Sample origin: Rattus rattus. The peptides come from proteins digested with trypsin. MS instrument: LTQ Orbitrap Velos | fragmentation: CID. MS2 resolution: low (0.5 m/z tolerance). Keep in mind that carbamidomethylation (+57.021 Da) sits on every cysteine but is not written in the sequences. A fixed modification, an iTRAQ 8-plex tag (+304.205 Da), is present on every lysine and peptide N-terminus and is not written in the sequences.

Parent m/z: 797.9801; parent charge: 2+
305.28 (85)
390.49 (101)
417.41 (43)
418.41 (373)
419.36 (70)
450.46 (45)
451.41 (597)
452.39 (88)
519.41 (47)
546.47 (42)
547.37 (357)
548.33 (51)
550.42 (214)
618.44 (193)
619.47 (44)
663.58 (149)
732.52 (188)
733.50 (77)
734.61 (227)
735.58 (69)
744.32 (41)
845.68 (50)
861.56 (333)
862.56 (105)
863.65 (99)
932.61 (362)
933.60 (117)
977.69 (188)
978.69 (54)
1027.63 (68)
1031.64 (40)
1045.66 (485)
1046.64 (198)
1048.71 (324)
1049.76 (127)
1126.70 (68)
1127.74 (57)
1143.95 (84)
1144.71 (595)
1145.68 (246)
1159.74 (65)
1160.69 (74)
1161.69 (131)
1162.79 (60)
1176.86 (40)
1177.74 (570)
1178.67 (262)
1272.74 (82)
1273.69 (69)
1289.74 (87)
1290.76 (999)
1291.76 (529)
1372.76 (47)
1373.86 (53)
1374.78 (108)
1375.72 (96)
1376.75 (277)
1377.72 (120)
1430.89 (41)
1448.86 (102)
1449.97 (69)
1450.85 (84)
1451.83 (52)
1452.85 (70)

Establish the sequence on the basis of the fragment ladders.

With a charge of 2+, the precursor at m/z 797.9801 amounts to 1593.946 Da as a neutral molecule.

y ions in order from the C-terminus, measured from water plus a proton (19.018):
y1 451.41: +432.39 = K(+304.21)
y2 550.42: +99.01 = V
y3 663.58: +113.16 = L/I
y4 734.61: +71.03 = A
y5 863.65: +129.04 = E
y6 977.69: +114.04 = N
y7 1048.71: +71.02 = A
y8 1177.74: +129.03 = E
MH+ exceeds the last y ion by 417.21, corresponding to L/I with the terminal +304.21

Series: b; read from: N-terminus; start: a proton (1.007):
b1 418.41: +417.40 = L/I with the terminal +304.21
b2 547.37: +128.96 = E
b3 618.44: +71.07 = A
b4 732.52: +114.08 = N
b5 861.56: +129.04 = E
b6 932.61: +71.05 = A
b7 1045.66: +113.05 = L/I
b8 1144.71: +99.05 = V
End of the b ladder to MH+ - H2O: 432.23 = K(+304.21)

The matched peptide reads IEANEALVK and has a calculated mass of 1593.955 Da. These steps cannot tell L from I.

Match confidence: very strong
Marked peaks: 451.41 y(1), 1144.71 b(8), 1177.74 y(8), 1045.66 b(7), 418.41 b(1), 932.61 b(6), 547.37 b(2), 861.56 b(5), 1048.71 y(7), 1178.67 y(8)+i, 1145.68 b(8)+i, 734.61 y(4), 550.42 y(2), 1046.64 b(7)+i, 618.44 b(3), 732.52 b(4), 977.69 y(6), 663.58 y(3), 1049.76 y(7)+i, 933.60 b(6)+i, 862.56 b(5)+i, 390.49 a(1), 863.65 y(5), 452.39 y(1)+i, 733.50 b(4)+i, 1160.69 y(8)-NH3, 419.36 b(1)+i, 735.58 y(4)+i, 1027.63 b(7)-H2O, 1126.70 b(8)-H2O, 1159.74 y(8)-H2O, 978.69 y(6)+i, 548.33 b(2)+i, 845.68 y(5)-H2O, 519.41 a(2), 619.47 b(3)+i, 1031.64 y(7)-NH3